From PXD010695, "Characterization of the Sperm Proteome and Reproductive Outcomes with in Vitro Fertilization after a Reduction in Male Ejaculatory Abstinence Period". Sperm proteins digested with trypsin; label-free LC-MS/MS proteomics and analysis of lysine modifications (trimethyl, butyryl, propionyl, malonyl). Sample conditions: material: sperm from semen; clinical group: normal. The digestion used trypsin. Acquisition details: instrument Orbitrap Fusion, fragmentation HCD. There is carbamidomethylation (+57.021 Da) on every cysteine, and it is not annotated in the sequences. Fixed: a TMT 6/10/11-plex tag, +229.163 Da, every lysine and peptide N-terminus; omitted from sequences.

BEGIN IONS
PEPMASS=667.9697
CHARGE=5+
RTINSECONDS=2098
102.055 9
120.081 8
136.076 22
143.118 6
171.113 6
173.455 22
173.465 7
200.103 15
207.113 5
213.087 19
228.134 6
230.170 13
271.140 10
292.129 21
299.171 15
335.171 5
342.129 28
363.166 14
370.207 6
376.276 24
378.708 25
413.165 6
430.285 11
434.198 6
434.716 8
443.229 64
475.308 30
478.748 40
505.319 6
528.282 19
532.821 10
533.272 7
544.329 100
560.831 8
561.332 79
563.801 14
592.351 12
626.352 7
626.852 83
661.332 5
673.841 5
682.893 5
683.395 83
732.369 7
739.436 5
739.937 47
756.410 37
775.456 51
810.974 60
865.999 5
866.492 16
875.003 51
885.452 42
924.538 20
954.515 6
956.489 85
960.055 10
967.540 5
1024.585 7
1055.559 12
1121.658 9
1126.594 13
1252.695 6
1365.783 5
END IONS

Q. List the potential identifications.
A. SINPDEAVAYGAAVQAAILMGDKSEK
P(correct): 99%

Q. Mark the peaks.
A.
102.055 Imm-E
136.076 Imm-Y
143.118 AV-CO internal
171.113 AV internal
200.103 QA internal
213.087 PD internal
228.134 IN internal
230.170 tag ion
271.140 QAA internal
292.129 AYG internal
299.171 AVQ internal
342.129 PDE internal
363.166 AYGA internal
370.207 AAVQ internal
376.276 y1
413.165 PDEA internal
430.285 b2
475.308 y4++
505.319 y2
532.821 y5++
544.329 b3
561.332 y6++
592.351 y3
626.852 y7++
683.395 y8++
739.937 y9++
756.410 b5
775.456 y10++
810.974 y11++
865.999 y12-H2O++
866.492 y12-NH3++
875.003 y12++
885.452 b6
924.538 y13++
956.489 b7
960.055 y14++
1055.559 b8
1121.658 y6
1126.594 b9
1252.695 y7
1365.783 y8

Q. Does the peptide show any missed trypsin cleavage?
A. The peptide has 1, after K23.